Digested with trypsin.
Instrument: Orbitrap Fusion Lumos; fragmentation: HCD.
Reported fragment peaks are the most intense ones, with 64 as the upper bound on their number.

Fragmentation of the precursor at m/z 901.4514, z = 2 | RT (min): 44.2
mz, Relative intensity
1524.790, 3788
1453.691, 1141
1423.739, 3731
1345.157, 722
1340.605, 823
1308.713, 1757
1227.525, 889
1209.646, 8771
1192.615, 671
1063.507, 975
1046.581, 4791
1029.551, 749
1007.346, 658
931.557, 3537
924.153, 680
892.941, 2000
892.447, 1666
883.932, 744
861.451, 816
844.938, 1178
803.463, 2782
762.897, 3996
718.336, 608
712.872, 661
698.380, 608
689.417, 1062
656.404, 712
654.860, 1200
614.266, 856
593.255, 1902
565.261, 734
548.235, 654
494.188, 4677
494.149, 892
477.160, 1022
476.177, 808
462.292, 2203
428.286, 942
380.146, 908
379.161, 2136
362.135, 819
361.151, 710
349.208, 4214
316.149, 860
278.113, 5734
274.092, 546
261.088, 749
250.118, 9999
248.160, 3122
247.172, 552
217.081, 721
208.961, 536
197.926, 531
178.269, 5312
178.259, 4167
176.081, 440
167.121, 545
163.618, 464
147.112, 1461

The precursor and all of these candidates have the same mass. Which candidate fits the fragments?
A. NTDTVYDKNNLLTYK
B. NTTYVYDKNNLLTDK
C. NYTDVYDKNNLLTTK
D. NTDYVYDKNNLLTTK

C, which is NYTDVYDKNNLLTTK. b and y ions that find a matching peak: 1 for A, 1 for B, 22 for C and 17 for D.

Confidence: firm
Ions assigned: a2 (250.118), y10 (1209.646), b2 (278.113), y9 (1046.581), b4 (494.188), y3 (349.208), y13^2 (762.897), y13 (1524.790), y12 (1423.739), y8 (931.557), y2 (248.160), y7 (803.463), y4 (462.292), b3 (379.161), p-17^2 (892.941), b5 (593.255), y11 (1308.713), p-18^2 (892.447), y1 (147.112), y11^2 (654.860), b12 (1453.691), y6 (689.417), b4-17 (477.160), internal YTD (380.146), b10 (1227.525), internal TDV (316.149), b10^2 (614.266), b11 (1340.605), b3-17 (362.135), b4-18 (476.177), b2-17 (261.088), y9-17 (1029.551), a5 (565.261), internal TD (217.081), b3-18 (361.151), y10-17 (1192.615), b9-18^2 (548.235)